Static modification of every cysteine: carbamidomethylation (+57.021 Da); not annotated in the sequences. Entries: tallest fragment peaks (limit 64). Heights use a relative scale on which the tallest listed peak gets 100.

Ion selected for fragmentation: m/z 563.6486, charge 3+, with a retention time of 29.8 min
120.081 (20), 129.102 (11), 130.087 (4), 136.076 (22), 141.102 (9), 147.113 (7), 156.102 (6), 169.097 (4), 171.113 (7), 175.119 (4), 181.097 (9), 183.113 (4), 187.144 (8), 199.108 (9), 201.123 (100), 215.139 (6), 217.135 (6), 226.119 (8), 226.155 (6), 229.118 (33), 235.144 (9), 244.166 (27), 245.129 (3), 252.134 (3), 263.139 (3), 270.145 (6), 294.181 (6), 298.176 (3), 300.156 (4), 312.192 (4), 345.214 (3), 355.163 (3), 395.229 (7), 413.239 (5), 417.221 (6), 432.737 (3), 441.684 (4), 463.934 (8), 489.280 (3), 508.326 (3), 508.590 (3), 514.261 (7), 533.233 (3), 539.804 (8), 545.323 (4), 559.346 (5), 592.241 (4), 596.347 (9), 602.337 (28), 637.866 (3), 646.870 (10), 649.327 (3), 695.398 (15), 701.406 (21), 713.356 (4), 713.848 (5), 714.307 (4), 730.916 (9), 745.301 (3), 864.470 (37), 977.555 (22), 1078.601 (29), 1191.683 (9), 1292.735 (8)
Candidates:
1. DIAPTLTLYVGKNQR (confident, 99%)
Molecular formula: C75H125N21O23; Theoretical neutral mass: 1687.9257 Da; Precursor mass error: -1.0 ppm; Matched intensity: 74%; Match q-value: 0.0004; Neutral mass: 1687.924 Da; Order taken from the database: D1-I2, G11-K12, N13-Q14
Fragment matches: 201.123 a2, 864.470 y7, 229.118 b2, 1078.601 y9, 602.337 y5, 136.076 immonium Y, 977.555 y8, 701.406 y6, 695.398 y12^2, 646.870 y11^2, 199.108 int. PT, 181.097 int. PT-H2O, 596.347 y10^2, 730.916 y13^2, 235.144 int. YV-CO, 141.102 int. AP-CO, 1191.683 y10, 539.804 y9^2, 463.934 y12^3, 1292.735 y11, 187.144 int. TL-CO, 171.113 int. PT-CO, 294.181 int. PTL-H2O, 215.139 int. TL, 417.221 y3, 270.145 int. APT, 413.239 int. PTLT, 169.097 int. AP, 300.156 b3, 175.119 y1, 312.192 int. PTL, 432.737 y7^2, 489.280 y8^2, 263.139 int. YV, 637.866 y11-H2O^2, 252.134 int. APT-H2O

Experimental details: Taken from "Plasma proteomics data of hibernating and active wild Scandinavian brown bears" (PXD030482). Species of origin: Ursus arctos arctos. Sample details: material: blood plasma (EDTA); extract: 50K MWCO filter permeate. enzyme=trypsin. Instrument: Q Exactive HF; fragmentation: HCD.